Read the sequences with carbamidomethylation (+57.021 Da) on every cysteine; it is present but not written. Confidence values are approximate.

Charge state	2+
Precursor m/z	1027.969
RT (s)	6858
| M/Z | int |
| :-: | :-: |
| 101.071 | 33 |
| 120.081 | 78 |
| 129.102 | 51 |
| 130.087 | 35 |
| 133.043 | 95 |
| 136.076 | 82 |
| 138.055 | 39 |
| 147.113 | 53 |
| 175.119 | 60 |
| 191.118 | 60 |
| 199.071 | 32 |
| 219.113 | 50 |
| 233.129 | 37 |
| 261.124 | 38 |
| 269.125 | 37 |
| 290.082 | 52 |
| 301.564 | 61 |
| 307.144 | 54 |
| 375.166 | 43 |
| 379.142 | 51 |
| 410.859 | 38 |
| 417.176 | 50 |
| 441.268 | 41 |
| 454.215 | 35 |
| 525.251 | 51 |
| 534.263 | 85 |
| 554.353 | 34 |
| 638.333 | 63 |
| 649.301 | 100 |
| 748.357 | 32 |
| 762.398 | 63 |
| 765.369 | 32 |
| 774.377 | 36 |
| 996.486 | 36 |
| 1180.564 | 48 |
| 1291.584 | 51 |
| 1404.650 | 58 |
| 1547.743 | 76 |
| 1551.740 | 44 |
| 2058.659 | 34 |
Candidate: AFCEPGNVEENGILAFCK
Chance of being right: 0.99
Elemental formula: C89H135N23O29S2
Calculated mass: 2053.9237 Da
Matched intensity: 44%
Bonds covered: 9 of 17
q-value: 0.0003
Annotation: [(133.043, "immonium C(cam)"), (120.081, "immonium F"), (1547.743, "y(14)"), (638.333, "y(5)"), (191.118, "a(2)"), (307.144, "y(2)"), (147.113, "y(1)"), (129.102, "y(1)-H2O"), (525.251, "y(4)"), (379.142, "b(3)"), (219.113, "b(2)"), (1180.564, "y(10)"), (269.125, "int PGN"), (774.377, "y(14) 2+"), (454.215, "y(3)"), (130.087, "y(1)-NH3"), (765.369, "y(14)-H2O 2+")]

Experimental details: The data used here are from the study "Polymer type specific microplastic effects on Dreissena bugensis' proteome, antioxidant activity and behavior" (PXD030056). Sample from Dreissena rostriformis bugensis. Sample details: material: digestive gland. Proteolysis was carried out with trypsin. For these measurements the instrument was Q Exactive HF-X.